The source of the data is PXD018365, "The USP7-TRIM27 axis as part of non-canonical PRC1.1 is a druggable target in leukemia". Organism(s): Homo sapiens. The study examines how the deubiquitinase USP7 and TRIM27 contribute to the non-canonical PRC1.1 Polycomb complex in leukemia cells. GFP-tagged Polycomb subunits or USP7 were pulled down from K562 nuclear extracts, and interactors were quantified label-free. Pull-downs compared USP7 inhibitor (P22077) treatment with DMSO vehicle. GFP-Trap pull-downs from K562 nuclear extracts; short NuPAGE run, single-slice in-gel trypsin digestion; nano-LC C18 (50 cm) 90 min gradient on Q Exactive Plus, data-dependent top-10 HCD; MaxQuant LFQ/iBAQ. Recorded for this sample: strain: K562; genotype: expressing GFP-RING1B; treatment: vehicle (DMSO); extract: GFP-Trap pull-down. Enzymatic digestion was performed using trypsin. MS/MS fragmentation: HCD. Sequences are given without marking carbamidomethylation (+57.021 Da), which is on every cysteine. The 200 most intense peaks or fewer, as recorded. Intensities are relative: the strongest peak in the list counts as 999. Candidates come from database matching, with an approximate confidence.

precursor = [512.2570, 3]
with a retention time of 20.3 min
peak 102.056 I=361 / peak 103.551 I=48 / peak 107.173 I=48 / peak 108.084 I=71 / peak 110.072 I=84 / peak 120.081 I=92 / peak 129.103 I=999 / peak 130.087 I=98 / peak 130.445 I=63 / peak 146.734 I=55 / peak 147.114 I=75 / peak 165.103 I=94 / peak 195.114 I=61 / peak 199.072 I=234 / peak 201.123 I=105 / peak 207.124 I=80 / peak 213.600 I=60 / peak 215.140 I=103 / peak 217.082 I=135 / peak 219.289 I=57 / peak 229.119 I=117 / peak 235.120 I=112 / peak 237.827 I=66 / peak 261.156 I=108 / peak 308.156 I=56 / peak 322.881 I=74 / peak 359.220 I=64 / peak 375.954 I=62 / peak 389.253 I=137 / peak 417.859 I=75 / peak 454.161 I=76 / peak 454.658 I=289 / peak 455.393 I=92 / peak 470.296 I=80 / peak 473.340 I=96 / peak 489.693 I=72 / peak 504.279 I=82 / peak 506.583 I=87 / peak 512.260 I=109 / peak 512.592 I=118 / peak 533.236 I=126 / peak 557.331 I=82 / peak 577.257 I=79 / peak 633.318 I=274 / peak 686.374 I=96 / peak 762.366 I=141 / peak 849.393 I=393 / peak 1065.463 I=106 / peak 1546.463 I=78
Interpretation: KVELSESEEDKGGK, 0.99
Modifications: none
Matched intensity: 56%
Backbone bonds with an ion: 9 of 13
Residues the ladder does not order: K1-L4
Identified fragments:
imm E	102.06
y1-H2O+	129.10
y1-NH3+	130.09
y1+	147.11
y3+	261.16
y6-H2O++	308.16
y4+	389.25
b4+	470.30
y5+	504.28
p-NH3+++	506.58
p+++	512.26
p+++ isotope	512.59
y10++	533.24
b5+	557.33
y6+	633.32
b6+	686.37
y7+	762.37
y8+	849.39
y10+	1065.46